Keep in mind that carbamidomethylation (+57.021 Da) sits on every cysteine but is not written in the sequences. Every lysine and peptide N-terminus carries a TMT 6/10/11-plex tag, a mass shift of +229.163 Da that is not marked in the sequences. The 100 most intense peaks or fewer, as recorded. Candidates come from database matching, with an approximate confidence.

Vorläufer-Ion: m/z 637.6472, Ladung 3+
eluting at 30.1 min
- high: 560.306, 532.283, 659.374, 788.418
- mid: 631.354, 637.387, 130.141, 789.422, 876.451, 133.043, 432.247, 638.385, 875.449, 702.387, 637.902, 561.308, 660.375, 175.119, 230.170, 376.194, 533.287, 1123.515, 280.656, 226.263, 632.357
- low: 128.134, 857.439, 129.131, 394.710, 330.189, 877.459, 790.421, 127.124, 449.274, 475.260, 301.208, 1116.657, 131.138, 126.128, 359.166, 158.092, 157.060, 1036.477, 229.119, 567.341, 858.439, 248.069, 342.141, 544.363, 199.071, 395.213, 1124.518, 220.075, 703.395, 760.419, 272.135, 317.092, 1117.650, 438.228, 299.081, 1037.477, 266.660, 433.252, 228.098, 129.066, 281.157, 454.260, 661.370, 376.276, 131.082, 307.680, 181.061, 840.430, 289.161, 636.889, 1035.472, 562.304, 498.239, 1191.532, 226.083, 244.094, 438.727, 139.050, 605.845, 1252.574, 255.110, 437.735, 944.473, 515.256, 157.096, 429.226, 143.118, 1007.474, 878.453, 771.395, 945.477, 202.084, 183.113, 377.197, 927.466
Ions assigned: {"175.12": "y1", "289.16": "y2", "376.19": "y3", "475.26": "y4", "532.28": "y5", "631.35": "y6", "702.39": "y7", "876.45": "y9", "1036.48": "y10", "1123.52": "y11", "301.21": "b1", "432.25": "b2", "560.31": "b3", "659.37": "b4", "788.42": "b5", "875.45": "b6", "1035.47": "b7", "158.09": "y1-NH3", "272.14": "y2-NH3", "359.17": "y3-NH3", "515.26": "y5-NH3", "771.40": "b5-NH3", "857.44": "b6-H2O", "1191.53": "b9-H2O", "760.42": "a5", "157.10": "internal VG", "202.08": "internal SN", "220.08": "internal SC-CO", "229.12": "internal VE", "248.07": "internal SC", "133.04": "immonium C(cam)", "230.17": "intact tag", "126.13": "reporter ion", "127.12": "reporter ion", "128.13": "reporter ion", "129.13": "reporter ion", "130.14": "reporter ion", "131.14": "reporter ion", "377.20": "y3 isotope", "433.25": "b2 isotope", "533.29": "y5 isotope", "561.31": "b3 isotope", "632.36": "y6 isotope", "660.38": "b4 isotope", "703.40": "y7 isotope", "789.42": "b5 isotope", "790.42": "b5 2nd isotope", "858.44": "b6-H2O isotope", "877.46": "y9 isotope", "1037.48": "y10 isotope", "1124.52": "y11 isotope"}
Potential peptides: {"AMQVESCSSAVGVSNR": 0.99}
Mods: only the fixed ones; Chemical formula: C73[13C]4H132N23[15N]O28S2; Backbone bonds with an ion: 14 of 15; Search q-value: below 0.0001; From protein: Nuclear factor of activated T-cells 5 (NFAT5, O94916); Neutral mass: 1909.920 Da

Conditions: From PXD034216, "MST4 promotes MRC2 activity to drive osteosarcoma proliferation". Origin (species): Homo sapiens. The peptides come from proteins digested with trypsin. Instrument = Orbitrap Fusion; fragmentation = HCD.